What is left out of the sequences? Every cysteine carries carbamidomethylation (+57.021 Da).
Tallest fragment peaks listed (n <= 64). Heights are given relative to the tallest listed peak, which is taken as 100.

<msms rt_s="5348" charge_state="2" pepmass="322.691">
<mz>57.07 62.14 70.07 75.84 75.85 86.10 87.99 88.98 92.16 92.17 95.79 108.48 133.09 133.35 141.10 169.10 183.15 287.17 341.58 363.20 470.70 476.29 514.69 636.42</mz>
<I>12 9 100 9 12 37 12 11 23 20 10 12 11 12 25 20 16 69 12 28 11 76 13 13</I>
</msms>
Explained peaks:
476.29 → y5
287.17 → y6 2+
169.10 → b2
141.10 → a2
70.07 → P immonium
Possible identities:
  APKGGSK	likely, 75%
  none of these	long shot, 25%

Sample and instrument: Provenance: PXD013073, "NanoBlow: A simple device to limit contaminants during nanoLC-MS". The origin of the sample is Mus musculus. Sample conditions: material: brain tryptic digest; dose: 100 ng peptide injected. Peptides were generated by digestion with trypsin. Precursors were fragmented using HCD; instrument: Q Exactive.